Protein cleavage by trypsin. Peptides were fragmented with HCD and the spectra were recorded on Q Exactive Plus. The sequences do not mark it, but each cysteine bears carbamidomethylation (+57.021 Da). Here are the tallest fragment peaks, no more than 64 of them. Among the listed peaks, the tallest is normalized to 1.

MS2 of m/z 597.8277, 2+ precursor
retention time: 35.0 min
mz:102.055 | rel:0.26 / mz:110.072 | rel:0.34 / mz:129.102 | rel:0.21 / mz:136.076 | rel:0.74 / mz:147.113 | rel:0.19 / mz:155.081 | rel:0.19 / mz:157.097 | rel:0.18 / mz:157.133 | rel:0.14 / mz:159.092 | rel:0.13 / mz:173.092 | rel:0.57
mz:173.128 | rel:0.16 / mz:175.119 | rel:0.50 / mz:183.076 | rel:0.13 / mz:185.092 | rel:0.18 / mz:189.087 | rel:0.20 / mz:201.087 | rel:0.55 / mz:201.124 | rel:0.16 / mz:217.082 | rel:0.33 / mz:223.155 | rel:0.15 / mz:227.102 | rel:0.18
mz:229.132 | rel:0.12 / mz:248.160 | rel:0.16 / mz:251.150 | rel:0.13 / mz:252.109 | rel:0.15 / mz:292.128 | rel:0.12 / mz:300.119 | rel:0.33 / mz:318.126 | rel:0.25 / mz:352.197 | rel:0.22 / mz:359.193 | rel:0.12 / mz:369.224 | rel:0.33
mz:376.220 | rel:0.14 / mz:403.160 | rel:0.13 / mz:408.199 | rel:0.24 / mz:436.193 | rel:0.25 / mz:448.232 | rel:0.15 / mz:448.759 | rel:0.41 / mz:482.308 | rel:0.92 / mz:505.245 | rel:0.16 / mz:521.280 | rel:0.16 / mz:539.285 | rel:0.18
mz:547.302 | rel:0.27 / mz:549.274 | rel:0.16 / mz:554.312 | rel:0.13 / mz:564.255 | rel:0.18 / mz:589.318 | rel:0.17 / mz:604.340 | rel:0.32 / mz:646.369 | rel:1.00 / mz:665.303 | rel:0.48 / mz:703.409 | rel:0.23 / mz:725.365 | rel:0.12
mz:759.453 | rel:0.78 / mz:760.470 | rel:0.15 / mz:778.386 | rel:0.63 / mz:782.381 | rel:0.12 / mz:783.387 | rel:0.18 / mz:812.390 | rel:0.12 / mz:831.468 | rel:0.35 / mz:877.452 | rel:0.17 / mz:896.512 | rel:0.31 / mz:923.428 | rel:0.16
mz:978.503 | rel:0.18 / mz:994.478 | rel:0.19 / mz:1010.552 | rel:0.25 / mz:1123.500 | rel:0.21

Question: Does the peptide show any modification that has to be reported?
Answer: None.

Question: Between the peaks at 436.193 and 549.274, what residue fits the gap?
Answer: A residue mass of 113.084, that of leucine or isoleucine (L/I), matches the observed gap of 113.081.

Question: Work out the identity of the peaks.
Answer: 110.07 is immonium H | 157.10 is a2 | 175.12 is y1 | 185.09 is b2 | 318.13 is y2-17 | 408.20 is a4 | 436.19 is b4 | 448.23 is y3 | 448.76 is y7^2 | 521.28 is a5 | 547.30 is y4 | 549.27 is b5 | 554.31 is y9^2 | 646.37 is y5 | 759.45 is y6 | 896.51 is y7 | 1010.55 is y8

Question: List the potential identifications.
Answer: SPNHIVVLCR
Conf.: probable
Could also be: n/a

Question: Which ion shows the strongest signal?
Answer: m/z 646.369: y5, the last 5 residues (VVLCR), charge 1+.

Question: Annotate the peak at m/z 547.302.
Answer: It is y4 at m/z 547.302: the last 4 residues (VLCR), charge 1+.